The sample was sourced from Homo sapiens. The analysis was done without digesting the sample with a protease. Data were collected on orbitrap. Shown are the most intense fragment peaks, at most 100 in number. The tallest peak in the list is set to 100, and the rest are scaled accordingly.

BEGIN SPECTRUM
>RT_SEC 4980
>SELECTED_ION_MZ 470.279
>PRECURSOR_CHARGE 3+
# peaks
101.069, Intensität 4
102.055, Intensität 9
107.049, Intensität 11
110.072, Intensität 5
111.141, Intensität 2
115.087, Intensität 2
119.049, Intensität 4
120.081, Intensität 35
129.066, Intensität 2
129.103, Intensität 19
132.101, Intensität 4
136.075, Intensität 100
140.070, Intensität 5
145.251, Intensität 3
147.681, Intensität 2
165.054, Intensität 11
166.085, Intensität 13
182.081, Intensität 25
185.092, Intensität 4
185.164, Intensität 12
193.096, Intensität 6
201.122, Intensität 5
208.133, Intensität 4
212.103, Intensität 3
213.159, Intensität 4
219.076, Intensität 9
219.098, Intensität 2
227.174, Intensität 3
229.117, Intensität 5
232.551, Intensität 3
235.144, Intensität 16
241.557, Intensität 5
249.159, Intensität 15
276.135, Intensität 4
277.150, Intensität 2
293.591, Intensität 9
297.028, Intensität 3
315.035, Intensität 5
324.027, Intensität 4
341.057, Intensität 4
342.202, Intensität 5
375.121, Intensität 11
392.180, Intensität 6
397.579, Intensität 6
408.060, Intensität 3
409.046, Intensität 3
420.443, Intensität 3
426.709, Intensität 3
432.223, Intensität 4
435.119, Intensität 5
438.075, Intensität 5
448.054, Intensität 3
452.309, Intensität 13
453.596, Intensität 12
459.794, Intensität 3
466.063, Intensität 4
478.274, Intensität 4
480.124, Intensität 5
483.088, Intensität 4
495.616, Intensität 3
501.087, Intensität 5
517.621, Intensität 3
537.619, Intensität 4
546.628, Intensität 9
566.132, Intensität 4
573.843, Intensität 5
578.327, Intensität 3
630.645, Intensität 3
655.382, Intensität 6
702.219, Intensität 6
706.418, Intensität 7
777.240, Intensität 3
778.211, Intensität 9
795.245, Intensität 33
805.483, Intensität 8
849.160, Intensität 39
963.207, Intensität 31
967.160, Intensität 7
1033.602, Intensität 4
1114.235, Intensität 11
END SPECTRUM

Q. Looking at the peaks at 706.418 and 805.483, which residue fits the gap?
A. A difference of 99.065 is observed; it matches valine (V), residue mass 99.068.

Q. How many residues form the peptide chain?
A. Residues: 12.

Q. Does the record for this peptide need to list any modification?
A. No modifications to list.

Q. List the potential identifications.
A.
1. VYLDLVKKGVQF, 99%

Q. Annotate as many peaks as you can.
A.
- immonium Q, 101.069
- immonium F, 120.081
- immonium Y, 136.075
- y1, 166.085
- a2, 235.144
- y2-H2O, 276.135
- LDL internal, 342.202
- YLD internal, 392.180
- y4-H2O, 432.223
- y8^2, 459.794
- y10^2, 573.843
- y5, 578.327
- y11^2, 655.382
- y6, 706.418
- y7, 805.483
- y9, 1033.602

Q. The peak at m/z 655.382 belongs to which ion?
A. The signal at m/z 655.382 corresponds to y11^2, namely the last 11 residues (YLDLVKKGVQF), charge 2+.

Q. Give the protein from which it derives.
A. TOM1-like protein 1 (TOM1L1, O75674), residues 142 to 153.

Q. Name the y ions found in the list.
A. y1, y5, y6, y7, y8, y9, y10 and y11.